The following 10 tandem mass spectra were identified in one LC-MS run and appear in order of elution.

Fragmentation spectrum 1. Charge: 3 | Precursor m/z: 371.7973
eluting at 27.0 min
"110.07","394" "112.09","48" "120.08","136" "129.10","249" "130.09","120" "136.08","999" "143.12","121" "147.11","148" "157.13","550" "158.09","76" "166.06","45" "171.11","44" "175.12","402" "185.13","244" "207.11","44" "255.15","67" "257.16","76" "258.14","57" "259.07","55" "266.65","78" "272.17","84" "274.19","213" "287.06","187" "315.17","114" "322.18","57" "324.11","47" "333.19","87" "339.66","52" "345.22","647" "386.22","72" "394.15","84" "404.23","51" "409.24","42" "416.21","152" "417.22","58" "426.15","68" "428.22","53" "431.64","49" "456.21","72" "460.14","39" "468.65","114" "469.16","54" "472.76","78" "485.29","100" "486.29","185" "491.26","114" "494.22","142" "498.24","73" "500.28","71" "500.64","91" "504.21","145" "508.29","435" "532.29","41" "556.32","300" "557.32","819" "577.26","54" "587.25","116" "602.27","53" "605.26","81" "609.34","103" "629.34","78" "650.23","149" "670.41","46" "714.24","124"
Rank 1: LC[+45.9877]HNEM[+15.9949]C[+45.9877]R
Estimated confidence: 90%
Elemental formula: C40H68N14O13S5
Calculated monoisotopic mass: 1112.3694 Da
Error: +0.6 ppm
Backbone bonds with an ion: 5 of 7
Protein: Complement C3 (C3, P01026)
Protein's organism: Rattus norvegicus
Precursor neutral mass: 1112.370 Da
Annotation: 110.07 [H immonium], 112.09 [R-17 immonium], 158.09 [y1-17], 175.12 [y1], 324.11 [y2], 394.15 [y6-64^2], 426.15 [y6^2], 468.65 [y7-64^2], 500.64 [y7^2], 650.23 [y5-64], 714.24 [y5]

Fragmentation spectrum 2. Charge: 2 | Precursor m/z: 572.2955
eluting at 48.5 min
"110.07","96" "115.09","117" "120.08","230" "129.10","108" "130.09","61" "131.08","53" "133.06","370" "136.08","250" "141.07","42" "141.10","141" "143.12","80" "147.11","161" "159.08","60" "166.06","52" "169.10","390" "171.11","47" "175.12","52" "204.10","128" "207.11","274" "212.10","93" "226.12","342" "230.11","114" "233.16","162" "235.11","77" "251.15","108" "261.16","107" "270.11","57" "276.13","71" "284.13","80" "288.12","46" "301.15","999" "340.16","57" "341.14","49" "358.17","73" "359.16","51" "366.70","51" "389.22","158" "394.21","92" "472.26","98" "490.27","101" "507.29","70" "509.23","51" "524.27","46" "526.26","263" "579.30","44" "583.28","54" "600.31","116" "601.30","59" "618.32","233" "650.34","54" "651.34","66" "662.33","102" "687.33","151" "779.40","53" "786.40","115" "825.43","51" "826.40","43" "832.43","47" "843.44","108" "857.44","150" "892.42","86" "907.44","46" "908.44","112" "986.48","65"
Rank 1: GDKGPAGPYGPK
Estimated confidence: 90%
Elemental formula: C51H78N14O16
Calculated monoisotopic mass: 1142.5720 Da
Error: +3.9 ppm
Backbone bonds with an ion: 5 of 11
Protein: Collagen alpha-1(XXVIII) chain (Col28a1, D3ZN64)
Protein's organism: Rattus norvegicus
Precursor neutral mass: 1142.576 Da
Annotation: 129.10 [y1-18], 130.09 [y1-17], 136.08 [Y immonium], 147.11 [y1], 226.12 [int GPA], 284.13 [b3-17], 301.15 [b3], 340.16 [b4-18], 341.14 [b4-17], 358.17 [b4], 509.23 [b6-17], 526.26 [b6], 583.28 [b7], 601.30 [y6-17], 618.32 [y6], 662.33 [b8-18], 826.40 [y9-17], 843.44 [y9]
Likely interfering peptide: ASEAVYDYVK, 2+, precursor 572.78. Ions: 159.08 [b2], 288.12 [b3], 524.27 [y4], 687.33 [y5], 786.40 [y6], 857.44 [y7], 986.48 [y8]

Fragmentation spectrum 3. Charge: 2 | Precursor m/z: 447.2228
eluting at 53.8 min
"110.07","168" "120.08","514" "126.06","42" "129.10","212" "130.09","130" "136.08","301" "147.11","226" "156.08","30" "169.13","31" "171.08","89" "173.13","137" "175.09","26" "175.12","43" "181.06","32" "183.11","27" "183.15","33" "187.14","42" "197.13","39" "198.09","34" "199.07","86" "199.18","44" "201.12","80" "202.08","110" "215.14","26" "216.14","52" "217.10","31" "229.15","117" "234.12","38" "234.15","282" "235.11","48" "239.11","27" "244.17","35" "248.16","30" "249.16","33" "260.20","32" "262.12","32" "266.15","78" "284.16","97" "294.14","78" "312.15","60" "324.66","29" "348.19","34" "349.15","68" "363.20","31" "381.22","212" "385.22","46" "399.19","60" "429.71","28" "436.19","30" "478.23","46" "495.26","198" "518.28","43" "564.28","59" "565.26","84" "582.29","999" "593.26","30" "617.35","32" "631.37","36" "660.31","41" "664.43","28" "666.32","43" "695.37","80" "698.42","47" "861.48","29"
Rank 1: [-17.0265]-QSISNFSK
Estimated confidence: 99%
Elemental formula: C39H60N10O14
Calculated monoisotopic mass: 892.4290 Da
Error: +2.2 ppm
Backbone bonds with an ion: 6 of 7
Protein: Cytochrome P450 2C12, female-specific (Cyp2c12, P11510)
Protein's organism: Rattus norvegicus
Precursor neutral mass: 892.431 Da
Annotation: 120.08 [F immonium], 129.10 [y1-18], 130.09 [y1-17], 147.11 [y1], 171.08 [a2], 173.13 [int SI-28], 181.06 [b2-18], 183.11 [int SI-18], 199.07 [b2], 201.12 [int SI], 202.08 [int SN], 216.14 [y2-18], 217.10 [int FS-18], 234.12 [int NF-28], 234.15 [y2], 235.11 [int FS], 262.12 [int NF], 284.16 [a3], 294.14 [b3-18], 312.15 [b3], 348.19 [y6^2], 349.15 [int SNF], 363.20 [y3-18], 381.22 [y3], 399.19 [b4], 436.19 [int SNFS], 478.23 [y4-17], 495.26 [y4], 564.28 [y5-18], 565.26 [y5-17], 582.29 [y5], 660.31 [b6], 695.37 [y6]

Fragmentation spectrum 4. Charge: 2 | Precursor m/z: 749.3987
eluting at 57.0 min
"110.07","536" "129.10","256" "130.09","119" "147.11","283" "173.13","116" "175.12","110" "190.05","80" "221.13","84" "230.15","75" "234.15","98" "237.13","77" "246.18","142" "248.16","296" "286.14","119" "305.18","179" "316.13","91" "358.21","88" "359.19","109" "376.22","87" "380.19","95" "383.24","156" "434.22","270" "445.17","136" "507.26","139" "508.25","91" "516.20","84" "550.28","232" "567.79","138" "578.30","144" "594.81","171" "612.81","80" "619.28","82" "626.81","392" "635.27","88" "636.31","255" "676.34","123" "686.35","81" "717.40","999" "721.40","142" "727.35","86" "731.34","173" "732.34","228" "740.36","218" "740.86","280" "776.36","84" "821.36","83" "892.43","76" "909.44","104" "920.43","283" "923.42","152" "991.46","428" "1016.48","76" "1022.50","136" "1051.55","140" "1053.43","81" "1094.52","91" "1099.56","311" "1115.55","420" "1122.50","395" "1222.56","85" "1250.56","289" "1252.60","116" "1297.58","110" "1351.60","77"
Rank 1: [+42.0106]-M[+15.9949]EFSRPPLVHVK
Estimated confidence: 90%
Elemental formula: C68H108N18O18S
Calculated monoisotopic mass: 1496.7810 Da
Error: +1.3 ppm
Backbone bonds with an ion: 5 of 11
Protein: Sulfotransferase 1A1 (Sult1a1, P17988)
Protein's organism: Rattus norvegicus
Precursor neutral mass: 1496.783 Da
Annotation: 110.07 [H immonium], 129.10 [y1-18], 130.09 [y1-17], 147.11 [y1], 190.05 [b1], 246.18 [y2], 383.24 [y3], 626.81 [b10^2], 676.34 [b11^2], 717.40 [prec-64^2], 1016.48 [b8], 1051.55 [b9-64], 1115.55 [b9], 1252.60 [b10]

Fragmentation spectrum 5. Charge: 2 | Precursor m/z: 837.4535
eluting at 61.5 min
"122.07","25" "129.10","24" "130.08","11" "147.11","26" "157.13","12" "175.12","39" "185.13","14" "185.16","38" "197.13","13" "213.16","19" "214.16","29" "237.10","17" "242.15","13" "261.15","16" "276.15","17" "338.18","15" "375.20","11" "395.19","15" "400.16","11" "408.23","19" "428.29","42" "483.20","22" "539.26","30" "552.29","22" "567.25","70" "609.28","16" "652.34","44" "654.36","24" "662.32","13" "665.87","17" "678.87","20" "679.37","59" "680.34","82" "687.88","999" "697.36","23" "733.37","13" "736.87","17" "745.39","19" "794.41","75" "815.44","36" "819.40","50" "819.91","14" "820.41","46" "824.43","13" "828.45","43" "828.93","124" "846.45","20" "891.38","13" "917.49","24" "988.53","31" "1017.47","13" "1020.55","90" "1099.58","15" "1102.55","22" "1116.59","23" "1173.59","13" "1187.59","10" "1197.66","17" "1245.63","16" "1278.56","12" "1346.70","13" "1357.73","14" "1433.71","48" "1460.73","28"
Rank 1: ALDPTRPVTFVSNTR
Estimated confidence: 90%
Elemental formula: C73H120N22O23
Calculated monoisotopic mass: 1672.8897 Da
Error: +1.7 ppm
Backbone bonds with an ion: 6 of 14
Protein: Beta-glucuronidase (Gusb, P06760)
Protein's organism: Rattus norvegicus
Precursor neutral mass: 1672.892 Da
Annotation: 157.13 [a2], 175.12 [y1], 185.13 [b2], 197.13 [int PV], 654.36 [b6], 678.87 [y12-18^2], 679.37 [y12-17^2], 687.88 [y12^2], 736.87 [y13-17^2], 745.39 [y13^2], 824.43 [y7], 828.45 [prec-18^2], 828.93 [prec-17^2], 1020.55 [y9], 1197.66 [b11], 1357.73 [y12-17]

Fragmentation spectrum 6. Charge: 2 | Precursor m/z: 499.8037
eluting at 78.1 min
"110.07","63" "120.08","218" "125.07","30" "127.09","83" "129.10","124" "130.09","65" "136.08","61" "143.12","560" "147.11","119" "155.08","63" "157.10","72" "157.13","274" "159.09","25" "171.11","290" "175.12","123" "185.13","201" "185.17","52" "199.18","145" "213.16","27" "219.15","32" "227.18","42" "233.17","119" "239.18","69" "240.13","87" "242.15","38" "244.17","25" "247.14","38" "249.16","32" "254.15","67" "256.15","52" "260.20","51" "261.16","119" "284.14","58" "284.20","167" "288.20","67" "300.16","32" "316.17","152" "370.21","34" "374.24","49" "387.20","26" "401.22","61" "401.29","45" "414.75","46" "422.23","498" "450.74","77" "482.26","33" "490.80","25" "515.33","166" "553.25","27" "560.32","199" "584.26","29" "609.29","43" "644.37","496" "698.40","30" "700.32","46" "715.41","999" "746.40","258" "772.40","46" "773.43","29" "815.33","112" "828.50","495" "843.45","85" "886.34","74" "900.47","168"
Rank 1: GLLAENLLR
Estimated confidence: 99%
Elemental formula: C44H79N13O13
Calculated monoisotopic mass: 997.5920 Da
Error: +0.8 ppm
Backbone bonds with an ion: 7 of 8
Protein: Dipeptidase 1 (Dpep1, P31430)
Protein's organism: Rattus norvegicus
Precursor neutral mass: 997.593 Da
Annotation: 143.12 [a2], 157.13 [int LA-28], 171.11 [b2], 175.12 [y1], 185.13 [int LA], 199.18 [int LL-28], 227.18 [int LL], 284.20 [b3], 288.20 [y2], 401.29 [y3], 414.75 [y7^2], 490.80 [prec-18^2], 515.33 [y4], 644.37 [y5], 715.41 [y6], 828.50 [y7]
Likely interfering peptide: VGPWWNIK, 2+, precursor 500.27. Ions: 147.11 [y1], 157.10 [b2], 254.15 [b3], 260.20 [y2], 374.24 [y3], 560.32 [y4], 746.40 [y5], 843.45 [y6], 900.47 [y7]

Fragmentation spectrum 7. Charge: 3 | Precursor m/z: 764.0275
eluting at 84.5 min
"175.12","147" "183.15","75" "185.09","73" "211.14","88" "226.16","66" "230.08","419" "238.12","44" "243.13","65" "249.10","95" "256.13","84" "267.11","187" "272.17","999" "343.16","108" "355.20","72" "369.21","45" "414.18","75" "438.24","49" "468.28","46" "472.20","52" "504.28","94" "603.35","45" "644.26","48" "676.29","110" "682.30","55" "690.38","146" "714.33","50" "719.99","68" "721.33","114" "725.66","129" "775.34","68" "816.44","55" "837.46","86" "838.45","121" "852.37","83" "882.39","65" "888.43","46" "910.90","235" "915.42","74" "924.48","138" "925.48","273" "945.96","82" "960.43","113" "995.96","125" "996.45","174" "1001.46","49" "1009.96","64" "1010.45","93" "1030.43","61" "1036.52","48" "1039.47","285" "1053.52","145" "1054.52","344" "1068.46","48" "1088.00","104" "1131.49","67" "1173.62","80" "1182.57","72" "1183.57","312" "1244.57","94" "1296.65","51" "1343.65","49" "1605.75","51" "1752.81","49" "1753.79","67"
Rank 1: EHFDFVLTSEAVGC[+45.9877]PKPDPR
Estimated confidence: 90%
Elemental formula: C101H152N26O31S2
Calculated monoisotopic mass: 2289.0558 Da
Error: +2.1 ppm
Backbone bonds with an ion: 7 of 19
Protein: Haloacid dehalogenase-like hydrolase domain-containing protein 3 (Hdhd3, A6J7V3)
Protein's organism: Rattus norvegicus
Precursor neutral mass: 2289.061 Da
Annotation: 175.12 [y1], 249.10 [b2-18], 267.11 [b2], 272.17 [y2], 414.18 [b3], 438.24 [int PKPD], 775.34 [b6], 888.43 [b7], 915.42 [y8]
Likely interfering peptide: DNLEESFSVSELR, 2+, precursor 762.86. Ions: 230.08 [b2], 343.16 [b3], 472.20 [b4], 504.28 [y4], 603.35 [y5], 690.38 [y6], 924.48 [y8], 1053.52 [y9]

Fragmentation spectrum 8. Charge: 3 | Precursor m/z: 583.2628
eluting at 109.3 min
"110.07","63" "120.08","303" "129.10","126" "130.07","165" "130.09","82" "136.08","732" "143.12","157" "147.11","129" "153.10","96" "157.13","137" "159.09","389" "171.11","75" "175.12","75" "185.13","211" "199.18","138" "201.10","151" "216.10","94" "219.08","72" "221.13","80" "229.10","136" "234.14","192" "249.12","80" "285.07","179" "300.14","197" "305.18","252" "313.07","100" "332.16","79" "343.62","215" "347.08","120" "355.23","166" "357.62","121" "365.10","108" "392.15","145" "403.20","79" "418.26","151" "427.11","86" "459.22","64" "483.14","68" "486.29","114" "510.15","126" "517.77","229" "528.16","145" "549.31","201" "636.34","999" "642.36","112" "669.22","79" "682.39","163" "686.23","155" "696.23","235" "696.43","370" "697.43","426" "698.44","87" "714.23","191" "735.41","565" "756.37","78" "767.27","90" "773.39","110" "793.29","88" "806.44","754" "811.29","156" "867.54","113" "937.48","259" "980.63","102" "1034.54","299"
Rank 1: YC[+45.9877]NTWPMAVSMLASK
Estimated confidence: 99%
Elemental formula: C76H118N18O21S4
Calculated monoisotopic mass: 1746.7602 Da
Error: +3.7 ppm
Backbone bonds with an ion: 13 of 14
Protein: Sorbitol dehydrogenase (Sord, P27867)
Protein's organism: Rattus norvegicus
Precursor neutral mass: 1746.767 Da
Annotation: 129.10 [y1-18], 130.09 [y1-17], 136.08 [Y immonium], 143.12 [int AV-28], 147.11 [y1], 157.13 [int LA-28], 159.09 [W immonium], 171.11 [int AV], 185.13 [int LA], 201.10 [int PM-28], 216.10 [int NT], 219.08 [int SM], 229.10 [int PM], 234.14 [y2], 285.07 [a2], 300.14 [int PMA], 305.18 [y3], 313.07 [b2], 332.16 [int SML], 347.08 [int C[+45.9877]NT-18], 365.10 [int C[+45.9877]NT], 403.20 [int SMLA], 418.26 [y4], 427.11 [b3], 510.15 [b4-18], 517.77 [y10^2], 528.16 [b4], 549.31 [y5], 636.34 [y6], 696.23 [b5-18], 714.23 [b5], 735.41 [y7], 793.29 [b6-18], 806.44 [y8], 811.29 [b6], 937.48 [y9], 1034.54 [y10]

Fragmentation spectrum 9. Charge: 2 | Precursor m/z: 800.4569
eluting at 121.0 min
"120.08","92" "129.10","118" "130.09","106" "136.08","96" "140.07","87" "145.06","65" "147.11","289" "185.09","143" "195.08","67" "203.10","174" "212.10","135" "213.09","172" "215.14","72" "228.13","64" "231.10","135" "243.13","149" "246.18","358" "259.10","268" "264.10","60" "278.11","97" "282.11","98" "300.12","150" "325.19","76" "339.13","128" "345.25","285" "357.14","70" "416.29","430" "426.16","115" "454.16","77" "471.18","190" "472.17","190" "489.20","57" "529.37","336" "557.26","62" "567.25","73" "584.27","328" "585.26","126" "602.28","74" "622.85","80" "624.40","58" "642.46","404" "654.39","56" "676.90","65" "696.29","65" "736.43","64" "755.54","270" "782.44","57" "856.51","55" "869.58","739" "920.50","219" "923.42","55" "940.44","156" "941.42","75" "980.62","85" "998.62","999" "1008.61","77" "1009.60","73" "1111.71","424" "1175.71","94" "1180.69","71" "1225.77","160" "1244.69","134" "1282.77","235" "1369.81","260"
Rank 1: ETSGNLENLLLAVVK
Estimated confidence: 99%
Elemental formula: C70H122N18O24
Calculated monoisotopic mass: 1598.8879 Da
Error: +7.1 ppm
Backbone bonds with an ion: 12 of 14
Protein: Annexin A5 (Anxa5, P14668)
Protein's organism: Rattus norvegicus
Precursor neutral mass: 1598.899 Da
Annotation: 129.10 [y1-18], 130.09 [y1-17], 145.06 [int SG], 147.11 [y1], 203.10 [a2], 213.09 [b2-18], 215.14 [int LE-28], 228.13 [int NL], 231.10 [b2], 243.13 [int LE], 246.18 [y2], 259.10 [int SGN], 300.12 [b3-18], 345.25 [y3], 357.14 [b4-18], 416.29 [y4], 471.18 [b5-18], 472.17 [b5-17], 489.20 [b5], 529.37 [y5], 584.27 [b6-18], 602.28 [b6], 642.46 [y6], 755.54 [y7], 869.58 [y8], 940.44 [b9-18], 941.42 [b9-17], 980.62 [y9-18], 998.62 [y9], 1111.71 [y10], 1282.77 [y12], 1369.81 [y13]

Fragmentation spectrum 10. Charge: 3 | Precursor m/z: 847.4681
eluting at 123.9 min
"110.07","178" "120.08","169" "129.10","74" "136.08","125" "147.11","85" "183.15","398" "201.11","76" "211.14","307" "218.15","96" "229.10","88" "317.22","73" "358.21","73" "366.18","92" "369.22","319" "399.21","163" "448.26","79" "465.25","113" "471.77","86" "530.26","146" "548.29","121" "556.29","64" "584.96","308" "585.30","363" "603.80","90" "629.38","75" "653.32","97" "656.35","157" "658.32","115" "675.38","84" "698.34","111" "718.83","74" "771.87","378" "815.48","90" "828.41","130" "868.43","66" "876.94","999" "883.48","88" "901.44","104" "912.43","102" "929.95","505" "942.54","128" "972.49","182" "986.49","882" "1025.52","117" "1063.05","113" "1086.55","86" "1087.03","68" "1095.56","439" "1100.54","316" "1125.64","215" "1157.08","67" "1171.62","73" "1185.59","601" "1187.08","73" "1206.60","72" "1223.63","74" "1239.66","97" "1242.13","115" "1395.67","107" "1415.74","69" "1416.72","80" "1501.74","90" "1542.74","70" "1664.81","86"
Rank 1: DLHVPIPAVVEMNPNVSVFIPPR
Estimated confidence: 90%
Elemental formula: C117H186N30O31S
Calculated monoisotopic mass: 2539.3621 Da
Error: +8.0 ppm
Backbone bonds with an ion: 8 of 22
Precursor neutral mass: 2539.382 Da
Annotation: 110.07 [H immonium], 120.08 [F immonium], 366.18 [b3], 369.22 [y3], 465.25 [b4], 471.77 [b9^2], 629.38 [y5], 675.38 [b6], 815.48 [y7], 942.54 [b9], 1125.64 [y10], 1415.74 [b13]

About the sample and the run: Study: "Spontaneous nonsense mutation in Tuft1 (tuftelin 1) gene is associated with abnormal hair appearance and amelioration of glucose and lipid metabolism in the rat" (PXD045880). The sample derives from Rattus norvegicus. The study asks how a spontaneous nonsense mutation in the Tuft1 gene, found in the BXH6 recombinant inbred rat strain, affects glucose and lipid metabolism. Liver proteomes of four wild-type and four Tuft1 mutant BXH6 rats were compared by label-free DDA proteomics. The sample: strain: BXH6 recombinant inbred; material: liver; genotype: Tuft1 nonsense mutant. Digestion was done with trypsin. Fragmentation: HCD; instrument: Orbitrap Exploris 480.